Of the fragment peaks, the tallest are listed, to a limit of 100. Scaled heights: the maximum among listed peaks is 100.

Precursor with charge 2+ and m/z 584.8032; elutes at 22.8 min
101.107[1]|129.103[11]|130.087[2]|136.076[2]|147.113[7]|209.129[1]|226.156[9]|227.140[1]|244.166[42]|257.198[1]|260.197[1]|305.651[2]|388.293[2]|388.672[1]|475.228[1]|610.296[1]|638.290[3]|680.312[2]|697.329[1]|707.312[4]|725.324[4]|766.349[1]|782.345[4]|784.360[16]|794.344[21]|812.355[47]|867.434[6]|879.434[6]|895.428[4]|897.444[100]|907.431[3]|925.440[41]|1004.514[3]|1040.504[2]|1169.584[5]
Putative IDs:
  SRGSSYSSIPK, 99%
Modifications: none
Calculated monoisotopic mass: 1167.5884 Da
Mass error: +2.9 ppm
Explained intensity: 89%
Backbone bonds with an ion: 6 of 10
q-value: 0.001
Protein's organism: Homo sapiens
Precursor neutral mass: 1167.592 Da
Residues the ladder does not order: S1-S5
Assignments: 147.11 (y1), 244.17 (y2), 475.23 (b5), 638.29 (b6), 725.32 (b7), 812.36 (b8), 925.44 (b9), 129.10 (y1-H2O), 130.09 (y1-NH3), 226.16 (y2-H2O), 227.14 (y2-NH3), 707.31 (b7-H2O), 794.34 (b8-H2O), 907.43 (b9-H2O), 610.30 (a6), 697.33 (a7), 784.36 (a8), 897.44 (a9), 101.11 (imm. K), 136.08 (imm. Y)

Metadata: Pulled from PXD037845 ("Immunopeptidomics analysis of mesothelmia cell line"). The sample originates from Homo sapiens. Enzyme field: none; sample not digested. Tandem mass spectra were obtained on Orbitrap Fusion.